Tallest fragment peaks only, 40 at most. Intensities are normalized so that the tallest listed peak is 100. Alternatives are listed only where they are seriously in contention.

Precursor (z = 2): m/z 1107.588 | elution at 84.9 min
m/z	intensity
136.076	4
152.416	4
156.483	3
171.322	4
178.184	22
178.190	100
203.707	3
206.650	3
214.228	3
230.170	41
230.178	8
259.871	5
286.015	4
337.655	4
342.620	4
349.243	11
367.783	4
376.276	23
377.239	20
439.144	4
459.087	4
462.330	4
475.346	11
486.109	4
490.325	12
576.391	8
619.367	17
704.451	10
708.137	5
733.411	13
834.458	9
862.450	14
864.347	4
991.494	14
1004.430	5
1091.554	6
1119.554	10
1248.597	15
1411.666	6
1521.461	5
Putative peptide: [TMT6plex]-FIENEEQEYVQTVK[TMT6plex] (0.99)
Chemical formula: C94[13C]8H158N20[15N]2O32
Theoretical neutral mass: 2213.1622 Da
Cleavages seen: 13 of 13
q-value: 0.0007
Organism: Homo sapiens
Neutral mass: 2213.161 Da
Residues whose order the peaks leave open: none
Annotation:
| m/z | ion |
|---|---|
| 136.076 | Imm-Y |
| 230.170 | tag ion |
| 349.243 | a1 |
| 376.276 | y1 |
| 377.239 | b1 |
| 462.330 | a2 |
| 475.346 | y2 |
| 490.325 | b2 |
| 576.391 | y3 |
| 619.367 | b3 |
| 704.451 | y4 |
| 733.411 | b4 |
| 834.458 | a5 |
| 862.450 | b5 |
| 991.494 | b6 |
| 1091.554 | a7 |
| 1119.554 | b7 |
| 1248.597 | b8 |
| 1411.666 | b9 |

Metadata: Species: Homo sapiens. Cleavage enzyme: trypsin. MS/MS on Q Exactive, fragmentation by HCD.